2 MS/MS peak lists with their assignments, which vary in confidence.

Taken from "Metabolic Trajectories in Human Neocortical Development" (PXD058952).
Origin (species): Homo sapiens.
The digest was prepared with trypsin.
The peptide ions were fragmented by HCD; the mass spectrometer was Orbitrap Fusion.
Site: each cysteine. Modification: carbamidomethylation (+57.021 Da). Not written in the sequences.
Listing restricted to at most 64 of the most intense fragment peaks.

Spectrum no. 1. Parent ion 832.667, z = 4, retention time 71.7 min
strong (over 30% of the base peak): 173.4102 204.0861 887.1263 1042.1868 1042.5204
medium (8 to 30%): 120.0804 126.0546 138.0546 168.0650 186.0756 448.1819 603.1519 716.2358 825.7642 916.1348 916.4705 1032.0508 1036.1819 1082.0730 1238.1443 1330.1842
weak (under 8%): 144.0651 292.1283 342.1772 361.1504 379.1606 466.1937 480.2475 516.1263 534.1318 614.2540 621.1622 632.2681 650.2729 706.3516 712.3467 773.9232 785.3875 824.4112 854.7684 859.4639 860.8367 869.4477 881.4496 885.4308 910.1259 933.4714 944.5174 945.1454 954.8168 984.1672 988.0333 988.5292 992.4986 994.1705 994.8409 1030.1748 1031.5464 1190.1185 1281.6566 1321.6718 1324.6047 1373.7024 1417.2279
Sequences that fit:
1. SGFSSPSPSQTSSLGTAFTQHHRPVITGPR with O-linked sugar of composition HexNAc1 (+203.079 Da); the site is not settled (probable)
Precursor neutral mass: 3326.639 Da
Fragment annotation: Y0+++ isotope (1042.5204), y25+++ (887.1263), HexNAc (204.0861), Y0+++ (1042.1868), HexNAc fragment (138.0546), y25++ (1330.1842), y26+++ isotope (916.4705), y23++ (1238.1443), y23+++ (825.7642), imm. F (120.0804), HexNAc-H2O (186.0756), HexNAc-2H2O (168.0650), y19++ isotope (1032.0508), y26+++ (916.1348), b5-H2O (448.1819), y20++ (1082.0730), b5 (466.1937), y27+++ (945.1454), y26++ (1373.7024), b3 (292.1283), y19++ (1031.5464), y18++ isotope (988.5292), y24++ (1281.6566), y17++ (944.5174), y15++ (859.4639), y24+++ (854.7684), HexNAc fragment (144.0651), y25-NH3++ (1321.6718), b7-H2O (632.2681), y18++ (988.0333), y28+++ (994.1705), y27++ (1417.2279), b4 (379.1606), b4-H2O (361.1504), b7 (650.2729)

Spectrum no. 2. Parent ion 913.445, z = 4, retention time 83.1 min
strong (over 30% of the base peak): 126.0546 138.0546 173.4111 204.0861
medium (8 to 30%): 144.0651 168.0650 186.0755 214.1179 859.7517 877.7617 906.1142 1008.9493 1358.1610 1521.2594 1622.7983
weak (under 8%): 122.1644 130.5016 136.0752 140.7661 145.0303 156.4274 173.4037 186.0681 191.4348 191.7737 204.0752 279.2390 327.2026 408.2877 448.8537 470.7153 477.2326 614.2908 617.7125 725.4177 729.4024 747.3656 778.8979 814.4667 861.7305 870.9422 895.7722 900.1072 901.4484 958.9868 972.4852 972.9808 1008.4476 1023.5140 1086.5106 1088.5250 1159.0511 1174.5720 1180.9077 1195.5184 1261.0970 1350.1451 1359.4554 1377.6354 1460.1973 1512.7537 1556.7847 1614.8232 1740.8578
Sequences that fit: no reliable match
Precursor neutral mass: 3649.751 Da